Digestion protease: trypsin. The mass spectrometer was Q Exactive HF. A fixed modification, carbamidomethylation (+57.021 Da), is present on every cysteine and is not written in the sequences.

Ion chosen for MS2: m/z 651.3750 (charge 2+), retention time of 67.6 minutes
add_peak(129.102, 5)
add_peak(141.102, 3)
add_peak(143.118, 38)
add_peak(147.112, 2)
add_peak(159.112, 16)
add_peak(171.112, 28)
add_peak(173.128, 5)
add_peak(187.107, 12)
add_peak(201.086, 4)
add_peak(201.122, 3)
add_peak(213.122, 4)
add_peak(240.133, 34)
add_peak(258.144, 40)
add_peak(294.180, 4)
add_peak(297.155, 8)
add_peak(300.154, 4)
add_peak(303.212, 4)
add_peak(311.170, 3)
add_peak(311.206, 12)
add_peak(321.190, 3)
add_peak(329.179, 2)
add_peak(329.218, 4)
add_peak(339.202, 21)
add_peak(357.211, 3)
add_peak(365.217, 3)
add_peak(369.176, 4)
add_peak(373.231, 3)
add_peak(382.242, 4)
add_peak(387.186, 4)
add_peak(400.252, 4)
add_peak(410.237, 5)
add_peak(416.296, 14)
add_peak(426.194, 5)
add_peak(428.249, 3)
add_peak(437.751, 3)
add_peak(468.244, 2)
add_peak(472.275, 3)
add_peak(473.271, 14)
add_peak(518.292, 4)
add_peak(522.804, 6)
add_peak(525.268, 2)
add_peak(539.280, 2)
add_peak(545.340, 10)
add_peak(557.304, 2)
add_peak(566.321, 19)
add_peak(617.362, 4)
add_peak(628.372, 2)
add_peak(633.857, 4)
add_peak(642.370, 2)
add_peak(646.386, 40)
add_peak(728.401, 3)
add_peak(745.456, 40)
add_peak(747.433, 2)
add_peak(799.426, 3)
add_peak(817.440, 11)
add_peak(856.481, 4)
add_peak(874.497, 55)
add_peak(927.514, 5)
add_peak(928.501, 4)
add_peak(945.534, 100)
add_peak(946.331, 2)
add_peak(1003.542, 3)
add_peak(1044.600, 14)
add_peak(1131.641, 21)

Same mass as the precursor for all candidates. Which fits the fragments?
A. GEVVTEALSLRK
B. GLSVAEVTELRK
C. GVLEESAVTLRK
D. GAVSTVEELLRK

B fits best.

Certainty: 0.99
Fragment matches: 129.102: y1-H2O, 143.118: a2, 147.112: y1, 159.112: internal SV-CO, 171.112: b2, 173.128: internal LS-CO, 187.107: internal SV, 201.086: internal AE, 201.122: internal LS, 240.133: b3-H2O, 258.144: b3, 300.154: internal VAE, 303.212: y2, 329.218: a4, 339.202: b4-H2O, 357.211: b4, 373.231: y6^2, 387.186: internal SVAE, 400.252: a5, 410.237: b5-H2O, 416.296: y3, 428.249: b5, 437.751: y7^2, 473.271: y8^2, 522.804: y9^2, 539.280: b6-H2O, 545.340: y4, 566.321: y10^2, 628.372: y5-H2O, 642.370: prec-H2O^2, 646.386: y5, 745.456: y6, 856.481: y7-H2O, 874.497: y7, 927.514: y8-H2O, 928.501: y8-NH3, 945.534: y8, 1044.600: y9, 1131.641: y10